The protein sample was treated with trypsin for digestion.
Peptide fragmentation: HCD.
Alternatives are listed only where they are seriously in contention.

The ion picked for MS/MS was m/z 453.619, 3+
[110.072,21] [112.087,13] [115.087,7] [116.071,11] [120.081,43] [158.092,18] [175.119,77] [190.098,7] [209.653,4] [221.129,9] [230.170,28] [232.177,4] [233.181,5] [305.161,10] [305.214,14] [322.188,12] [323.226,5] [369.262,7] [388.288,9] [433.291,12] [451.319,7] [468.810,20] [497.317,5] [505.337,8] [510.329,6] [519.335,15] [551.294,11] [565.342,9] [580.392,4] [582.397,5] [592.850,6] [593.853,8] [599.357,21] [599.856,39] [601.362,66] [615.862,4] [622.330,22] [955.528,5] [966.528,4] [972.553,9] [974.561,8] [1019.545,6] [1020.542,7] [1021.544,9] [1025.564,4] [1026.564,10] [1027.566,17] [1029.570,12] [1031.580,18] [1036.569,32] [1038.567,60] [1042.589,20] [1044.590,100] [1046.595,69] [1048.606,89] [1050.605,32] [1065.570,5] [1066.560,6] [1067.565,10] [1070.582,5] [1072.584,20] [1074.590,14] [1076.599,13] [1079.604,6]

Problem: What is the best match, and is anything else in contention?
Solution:
#1 (tmtpro)-K(tmtpro)AGATFR (very high)

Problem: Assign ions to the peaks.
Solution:
* 175.12 = y1
* 322.19 = y2
* 551.29 = y5
* 622.33 = y6
* 369.26 = b1(2+)
* 433.29 = b3(2+)
* 468.81 = b4(2+)
* 519.34 = b5(2+)
* 158.09 = y1-17
* 305.16 = y2-17
* 510.33 = b5-18(2+)
* 112.09 = immonium R-17
* 120.08 = immonium F
* 305.21 = tag ion

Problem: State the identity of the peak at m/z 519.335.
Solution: At m/z 519.335: b5(2+), corresponding to the first 5 residues (KAGAT), charge 2+.

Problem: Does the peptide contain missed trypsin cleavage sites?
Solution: 1, located after K1.

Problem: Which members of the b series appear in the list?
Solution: b1, b3, b4 and b5.

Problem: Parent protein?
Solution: Protein RRP5 homolog (PDCD11, Q14690, Homo sapiens), residues 379 to 385.